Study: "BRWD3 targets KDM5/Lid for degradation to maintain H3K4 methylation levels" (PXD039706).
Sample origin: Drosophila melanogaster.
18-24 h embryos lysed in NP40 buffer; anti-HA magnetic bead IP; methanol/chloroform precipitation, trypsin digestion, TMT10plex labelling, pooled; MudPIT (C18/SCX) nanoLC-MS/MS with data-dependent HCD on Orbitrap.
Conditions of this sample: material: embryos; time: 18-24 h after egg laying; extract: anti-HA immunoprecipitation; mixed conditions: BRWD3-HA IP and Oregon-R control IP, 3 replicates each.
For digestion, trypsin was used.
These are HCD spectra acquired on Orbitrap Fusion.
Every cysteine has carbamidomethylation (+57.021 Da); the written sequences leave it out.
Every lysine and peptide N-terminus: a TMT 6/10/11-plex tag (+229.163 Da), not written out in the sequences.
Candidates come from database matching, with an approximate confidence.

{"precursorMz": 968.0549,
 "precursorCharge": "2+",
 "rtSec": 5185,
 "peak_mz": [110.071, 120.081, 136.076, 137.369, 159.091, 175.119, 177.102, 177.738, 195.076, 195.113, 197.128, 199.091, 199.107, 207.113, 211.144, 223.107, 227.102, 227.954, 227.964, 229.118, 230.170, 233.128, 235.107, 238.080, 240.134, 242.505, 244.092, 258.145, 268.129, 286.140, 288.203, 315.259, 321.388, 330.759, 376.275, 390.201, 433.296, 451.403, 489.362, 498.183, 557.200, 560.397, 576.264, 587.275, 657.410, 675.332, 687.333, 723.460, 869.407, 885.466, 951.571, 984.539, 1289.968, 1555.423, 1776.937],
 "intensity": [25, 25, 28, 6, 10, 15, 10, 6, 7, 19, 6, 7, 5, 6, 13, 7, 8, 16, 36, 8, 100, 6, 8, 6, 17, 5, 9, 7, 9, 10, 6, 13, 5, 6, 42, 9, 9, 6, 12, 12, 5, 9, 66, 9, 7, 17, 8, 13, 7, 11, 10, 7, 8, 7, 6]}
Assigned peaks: 376.275 is y1 +K, 489.362 is y2 +I, 560.397 is y3 +A, 723.460 is y4 +Y, 951.571 is y6 +VE, 390.201 is b1 +C, 576.264 is b3 +AD, 675.332 is b4 +V, 885.466 is b6 +PL, 984.539 is b7 +V, 286.140 is int(ADV), 136.076 is immonium Y, 230.170 is tag ion
Sequences that fit:
  CADVPLVVEYAIK 0.99
Chemical formula: C83[13C]8H149N17[15N]2O24S
Intensity explained: 44%
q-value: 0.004
Source protein: Proliferating cell nuclear antigen (PCNA, P17917)
Protein positions: 230-242